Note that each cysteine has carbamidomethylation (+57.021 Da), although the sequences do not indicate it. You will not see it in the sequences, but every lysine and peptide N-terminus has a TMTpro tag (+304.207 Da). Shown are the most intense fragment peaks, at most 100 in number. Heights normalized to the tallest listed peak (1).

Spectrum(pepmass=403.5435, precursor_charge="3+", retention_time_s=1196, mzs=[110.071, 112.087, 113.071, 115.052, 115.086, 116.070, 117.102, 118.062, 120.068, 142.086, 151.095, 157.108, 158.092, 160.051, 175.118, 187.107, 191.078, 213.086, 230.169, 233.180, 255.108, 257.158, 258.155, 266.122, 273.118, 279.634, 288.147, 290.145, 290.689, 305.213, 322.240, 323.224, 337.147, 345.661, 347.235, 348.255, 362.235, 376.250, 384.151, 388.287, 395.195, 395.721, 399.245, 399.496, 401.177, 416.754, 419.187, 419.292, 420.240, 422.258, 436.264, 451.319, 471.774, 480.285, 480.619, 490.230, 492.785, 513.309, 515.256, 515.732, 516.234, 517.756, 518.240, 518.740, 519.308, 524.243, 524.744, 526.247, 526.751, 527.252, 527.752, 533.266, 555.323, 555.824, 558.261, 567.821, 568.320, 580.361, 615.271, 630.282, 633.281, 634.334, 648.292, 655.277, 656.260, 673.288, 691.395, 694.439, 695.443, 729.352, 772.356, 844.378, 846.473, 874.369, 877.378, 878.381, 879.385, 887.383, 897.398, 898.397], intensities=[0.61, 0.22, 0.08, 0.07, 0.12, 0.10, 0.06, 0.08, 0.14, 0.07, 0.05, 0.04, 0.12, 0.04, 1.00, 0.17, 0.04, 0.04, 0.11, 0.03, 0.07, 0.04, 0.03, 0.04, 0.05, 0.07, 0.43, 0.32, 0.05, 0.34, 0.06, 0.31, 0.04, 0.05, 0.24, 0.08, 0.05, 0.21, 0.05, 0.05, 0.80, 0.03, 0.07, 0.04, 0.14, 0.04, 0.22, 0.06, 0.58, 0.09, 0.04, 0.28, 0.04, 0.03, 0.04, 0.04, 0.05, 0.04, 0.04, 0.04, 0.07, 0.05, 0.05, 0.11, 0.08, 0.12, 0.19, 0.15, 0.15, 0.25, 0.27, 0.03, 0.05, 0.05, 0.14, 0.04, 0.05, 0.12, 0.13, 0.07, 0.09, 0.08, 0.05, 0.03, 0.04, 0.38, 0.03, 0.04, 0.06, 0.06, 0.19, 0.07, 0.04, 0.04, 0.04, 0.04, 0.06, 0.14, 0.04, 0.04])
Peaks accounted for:
y1	175.118
y6++	395.195
b1	420.240
y4++	288.147
y5-NH3	673.288
tag ion	305.213
y2	290.145
imm(R-NH3)	112.087
y3	419.187
y6-NH3	772.356
y4-NH3	558.261
y3-H2O	401.177
y1-NH3	158.092
b3	634.334
b2	519.308
y4-NH3++	279.634
y2-NH3	273.118
y5++	345.661
b6++	517.756
y1-H2O	157.108
y5-NH3++	337.147
b4++	395.721
Matches: {"DVDREDR": 0.99}
Formula: C42[13C]7H82N14[15N]2O19
Calculated monoisotopic mass: 1207.6118 Da
Explained intensity: 44%
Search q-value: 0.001
Source protein: Eukaryotic translation initiation factor 3 subunit A (EIF3A, Q14152)
Species: Homo sapiens
Measured neutral mass: 1207.609 Da
Stretches of unproven order: none

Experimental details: Source organism: Homo sapiens. Proteolysis: trypsin. The measurements used Orbitrap Exploris 480 as the mass spectrometer and HCD for fragmentation.